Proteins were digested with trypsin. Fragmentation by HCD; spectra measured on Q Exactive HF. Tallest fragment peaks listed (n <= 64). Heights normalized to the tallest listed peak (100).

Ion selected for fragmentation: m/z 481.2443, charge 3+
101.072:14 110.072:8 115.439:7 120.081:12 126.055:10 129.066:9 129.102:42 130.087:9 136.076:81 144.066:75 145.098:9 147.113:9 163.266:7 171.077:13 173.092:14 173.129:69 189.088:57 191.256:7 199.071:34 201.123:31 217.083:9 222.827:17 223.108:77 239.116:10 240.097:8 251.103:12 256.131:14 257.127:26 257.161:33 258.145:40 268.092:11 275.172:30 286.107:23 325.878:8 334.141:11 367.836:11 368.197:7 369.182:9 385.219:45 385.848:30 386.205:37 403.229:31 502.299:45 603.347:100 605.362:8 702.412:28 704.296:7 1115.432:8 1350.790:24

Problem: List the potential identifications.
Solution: DTSYTATVTVQQK (confident, 99%)

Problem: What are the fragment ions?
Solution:
* 147.11 = y(1)
* 275.17 = y(2)
* 403.23 = y(3)
* 502.30 = y(4)
* 603.35 = y(5)
* 702.41 = y(6)
* 217.08 = b(2)
* 129.10 = y(1)-H2O
* 130.09 = y(1)-NH3
* 257.16 = y(2)-H2O
* 258.15 = y(2)-NH3
* 385.22 = y(3)-H2O
* 386.21 = y(3)-NH3
* 199.07 = b(2)-H2O
* 286.11 = b(3)-H2O
* 189.09 = a(2)
* 145.10 = int. TA-CO
* 173.09 = int. TA
* 173.13 = int. TV-CO
* 201.12 = int. TV
* 223.11 = int. SY-CO
* 251.10 = int. SY
* 257.13 = int. QQ
* 101.07 = Imm-Q
* 136.08 = Imm-Y